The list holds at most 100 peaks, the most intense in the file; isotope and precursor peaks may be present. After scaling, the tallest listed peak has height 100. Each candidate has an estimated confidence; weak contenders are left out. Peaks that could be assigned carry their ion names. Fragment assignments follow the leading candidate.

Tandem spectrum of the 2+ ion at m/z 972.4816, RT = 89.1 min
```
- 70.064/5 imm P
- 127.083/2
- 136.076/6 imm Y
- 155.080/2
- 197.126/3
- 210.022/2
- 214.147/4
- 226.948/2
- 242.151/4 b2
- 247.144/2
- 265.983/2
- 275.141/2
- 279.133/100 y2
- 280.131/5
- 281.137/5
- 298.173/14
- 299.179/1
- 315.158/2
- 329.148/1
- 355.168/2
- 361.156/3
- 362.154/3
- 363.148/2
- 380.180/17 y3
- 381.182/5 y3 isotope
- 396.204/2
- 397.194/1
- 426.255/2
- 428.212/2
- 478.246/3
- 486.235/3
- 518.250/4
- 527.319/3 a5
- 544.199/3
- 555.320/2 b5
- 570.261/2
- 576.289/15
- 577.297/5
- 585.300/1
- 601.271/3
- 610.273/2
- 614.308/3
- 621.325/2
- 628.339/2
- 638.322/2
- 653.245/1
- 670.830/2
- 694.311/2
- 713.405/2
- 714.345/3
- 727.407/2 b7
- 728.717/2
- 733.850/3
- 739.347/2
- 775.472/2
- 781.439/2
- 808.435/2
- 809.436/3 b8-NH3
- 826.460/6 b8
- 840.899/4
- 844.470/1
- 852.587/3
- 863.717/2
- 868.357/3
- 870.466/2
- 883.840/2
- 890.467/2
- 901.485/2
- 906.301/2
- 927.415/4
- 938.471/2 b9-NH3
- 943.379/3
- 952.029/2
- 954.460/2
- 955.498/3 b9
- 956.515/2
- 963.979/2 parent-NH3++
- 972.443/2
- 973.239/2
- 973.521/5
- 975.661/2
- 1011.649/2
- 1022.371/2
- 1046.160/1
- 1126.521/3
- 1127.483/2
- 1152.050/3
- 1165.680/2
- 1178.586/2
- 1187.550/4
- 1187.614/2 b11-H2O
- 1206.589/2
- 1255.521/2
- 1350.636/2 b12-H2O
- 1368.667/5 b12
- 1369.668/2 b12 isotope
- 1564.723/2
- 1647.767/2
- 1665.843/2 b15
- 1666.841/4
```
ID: QLIAETAVESYYPVTPY (0.99)
Calculated mass: 1942.9564 Da
Error: -4.0 ppm
Matched intensity: 45%
Backbone bonds with an ion: 8 of 16
Protein: Adhesin (znuA, I3R775)
Protein positions: 291-307
Species: Haloferax mediterranei
Observed mass: 1942.949 Da
Specificity: one end was not made by the enzyme
Residues whose order the peaks leave open: Q1-L2, I3-E5, T6-A7, S10-Y12, P13-V14, P16-Y17

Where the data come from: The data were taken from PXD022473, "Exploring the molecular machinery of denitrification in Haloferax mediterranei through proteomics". The sample comes from Haloferax mediterranei ATCC 33500. Membrane pellet solubilised with Triton X-100, enriched by DEAE-Sepharose then Q-Sepharose; TCA precipitation, reduction, alkylation, trypsin in-solution digestion, C18 desalting; Agilent 1290 LC with AdvanceBio peptide mapping column, 6550 QTOF, positive ESI, Auto MS/MS top 20. Peptides were produced with trypsin as the protease. Fragmented using CID.